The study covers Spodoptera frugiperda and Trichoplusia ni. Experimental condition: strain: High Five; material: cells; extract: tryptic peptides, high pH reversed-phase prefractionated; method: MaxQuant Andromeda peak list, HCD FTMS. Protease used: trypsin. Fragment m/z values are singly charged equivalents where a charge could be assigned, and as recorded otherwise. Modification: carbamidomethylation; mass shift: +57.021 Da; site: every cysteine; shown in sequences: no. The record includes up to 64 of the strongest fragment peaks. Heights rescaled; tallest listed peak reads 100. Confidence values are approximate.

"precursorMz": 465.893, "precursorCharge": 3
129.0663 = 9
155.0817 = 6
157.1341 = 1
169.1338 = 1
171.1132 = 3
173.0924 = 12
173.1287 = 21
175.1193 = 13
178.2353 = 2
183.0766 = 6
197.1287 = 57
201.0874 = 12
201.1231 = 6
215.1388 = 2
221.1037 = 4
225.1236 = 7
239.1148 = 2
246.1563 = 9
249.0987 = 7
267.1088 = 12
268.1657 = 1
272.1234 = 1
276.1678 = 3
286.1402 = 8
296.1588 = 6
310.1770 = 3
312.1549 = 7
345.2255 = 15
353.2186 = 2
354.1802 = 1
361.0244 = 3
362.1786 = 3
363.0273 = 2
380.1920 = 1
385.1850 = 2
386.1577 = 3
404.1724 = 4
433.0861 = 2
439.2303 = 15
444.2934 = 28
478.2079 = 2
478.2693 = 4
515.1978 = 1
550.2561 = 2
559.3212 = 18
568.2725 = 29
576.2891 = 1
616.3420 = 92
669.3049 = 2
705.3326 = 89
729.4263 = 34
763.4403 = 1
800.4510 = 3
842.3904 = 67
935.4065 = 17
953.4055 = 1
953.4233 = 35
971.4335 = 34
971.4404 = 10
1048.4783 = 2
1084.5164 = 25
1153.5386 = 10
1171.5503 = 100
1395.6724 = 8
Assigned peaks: y1 +R (175.1193), y2 +T (276.1678), y3 +Y (439.2303), y4 +E (568.2725), y5 +H (705.3326), y6 +H (842.3904), y7 +E (971.4335), y8 +L (1084.5164), y8^3 (362.1786), y9 +S (1171.5503), b2 +[Gln->pyro-Glu]-QI (225.1236), b3 +S (312.1549), y7-H2O (953.4233), y9-H2O (1153.5386), a2 (197.1287), p (1395.6724), int. IS-CO (173.1287), int. IS (201.1231), int. EH-CO (239.1148), int. EH-H2O (249.0987), int. EH (267.1088), int. LEH (380.1920)
Match: [Gln->pyro-Glu]-QISLEHHEYTR
Probability: 99%
PTMs: cyclisation to pyroglutamate on the N-terminus | Explained intensity: 62% | Bonds covered: 9 of 10 | Order taken from the database: Q1-I2